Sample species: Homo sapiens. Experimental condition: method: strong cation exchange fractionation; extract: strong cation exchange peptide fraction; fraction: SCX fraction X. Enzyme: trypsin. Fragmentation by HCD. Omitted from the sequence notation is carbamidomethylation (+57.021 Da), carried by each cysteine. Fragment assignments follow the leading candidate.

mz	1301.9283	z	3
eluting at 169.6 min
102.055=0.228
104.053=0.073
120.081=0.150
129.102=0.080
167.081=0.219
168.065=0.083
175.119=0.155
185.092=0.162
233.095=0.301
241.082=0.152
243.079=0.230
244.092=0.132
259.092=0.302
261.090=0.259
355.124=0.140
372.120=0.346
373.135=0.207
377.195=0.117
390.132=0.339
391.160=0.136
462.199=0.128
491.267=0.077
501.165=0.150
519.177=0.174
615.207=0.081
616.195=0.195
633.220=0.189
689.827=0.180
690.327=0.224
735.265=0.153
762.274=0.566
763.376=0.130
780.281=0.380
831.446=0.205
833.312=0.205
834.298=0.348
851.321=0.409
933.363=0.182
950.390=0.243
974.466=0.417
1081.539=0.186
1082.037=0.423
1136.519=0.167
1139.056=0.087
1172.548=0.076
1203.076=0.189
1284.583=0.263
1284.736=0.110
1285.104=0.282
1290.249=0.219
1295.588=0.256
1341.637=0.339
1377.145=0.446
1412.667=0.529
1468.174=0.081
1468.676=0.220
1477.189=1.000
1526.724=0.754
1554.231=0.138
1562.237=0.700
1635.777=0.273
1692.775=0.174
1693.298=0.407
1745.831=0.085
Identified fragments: 102.055 -> a1, 104.053 -> imm. M, 120.081 -> imm. F, 175.119 -> y1, 233.095 -> a2, 241.082 -> int EE-H2O, 243.079 -> b2-H2O, 244.092 -> int EN, 259.092 -> int EE, 261.090 -> b2, 355.124 -> int EEN-H2O, 372.120 -> b3-H2O, 373.135 -> int EEN, 377.195 -> y3, 390.132 -> b3, 391.160 -> int ENF, 462.199 -> int ENFA, 501.165 -> b4-H2O, 519.177 -> b4, 615.207 -> b5-H2O, 616.195 -> b5-NH3, 633.220 -> b5, 689.827 -> y11²⁺, 690.327 -> y11²⁺+i, 762.274 -> b6-H2O, 763.376 -> y6, 780.281 -> b6, 833.312 -> b7-H2O, 834.298 -> b7-NH3, 851.321 -> b7, 933.363 -> b8-NH3, 950.390 -> b8, 974.466 -> y16²⁺, 1081.539 -> y18²⁺, 1082.037 -> y18²⁺+i, 1136.519 -> y9, 1139.056 -> y19²⁺, 1203.076 -> y20²⁺, 1295.588 -> p-H2O³⁺, 1341.637 -> y22²⁺, 1377.145 -> y23²⁺, 1412.667 -> y24²⁺, 1468.174 -> y25-H2O²⁺, 1468.676 -> y25-NH3²⁺, 1477.189 -> y25²⁺, 1526.724 -> y26²⁺, 1562.237 -> y27²⁺, 1635.777 -> y28²⁺, 1692.775 -> y29²⁺
Suggested sequence: EMEENFAVEAANYQDTIGRLQDEIQNMKEEMAR isolated at M+1 [0.90]
Modifications: none; Molecular formula: C162H256N46O60S3; Calculated mass: 3901.7557 Da; Bond coverage: 19 of 32; Taxon: Homo sapiens; Order taken from the database: E1-M2, N12-Y13, T16-I17, G18-D22, E23-I24, Q25-M27, K28-E30, M31-A32